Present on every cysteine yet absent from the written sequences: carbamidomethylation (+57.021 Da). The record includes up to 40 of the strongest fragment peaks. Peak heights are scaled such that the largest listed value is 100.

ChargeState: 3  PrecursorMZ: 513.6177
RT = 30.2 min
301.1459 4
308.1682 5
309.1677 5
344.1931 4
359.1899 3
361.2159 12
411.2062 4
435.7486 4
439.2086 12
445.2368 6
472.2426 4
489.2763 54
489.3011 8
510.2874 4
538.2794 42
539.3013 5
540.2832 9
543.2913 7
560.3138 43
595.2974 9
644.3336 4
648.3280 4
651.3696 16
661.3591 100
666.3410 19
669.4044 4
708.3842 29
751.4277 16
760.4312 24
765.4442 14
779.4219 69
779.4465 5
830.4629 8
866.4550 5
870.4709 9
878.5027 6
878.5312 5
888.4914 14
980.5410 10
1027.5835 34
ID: IHGMVIGAVTAQSVR
How sure: confident, 99%
Could also be: none close
Modified residues: none | Formula: C66H115N21O19S | Monoisotopic mass: 1537.8399 Da | Precursor mass error: -5.6 ppm | Bond coverage: 10 of 14 | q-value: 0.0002 | Protein match: Bactofilin B BacB (bacB, A0A0H3CDZ6) | Residues: 97-111 | Organism: Caulobacter vibrioides
Assigned peaks: 361.2159: y3, 489.2763: y4, 560.3138: y5, 661.3591: y6, 760.4312: y7, 888.4914: y9, 308.1682: b3, 439.2086: b4, 538.2794: b5, 651.3696: b6, 708.3842: b7, 779.4219: b8, 878.5027: b9, 344.1931: y3-NH3, 472.2426: y4-NH3, 543.2913: y5-NH3, 644.3336: y6-NH3, 870.4709: y9-H2O, 435.7486: y9-H2O(2+), 510.2874: a5, 751.4277: a8

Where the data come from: The sample originates from Caulobacter vibrioides NA1000. Recorded for this sample: strain: NA1000; medium: PYE. Proteolysis: trypsin. The peptides were measured on timsTOF Pro.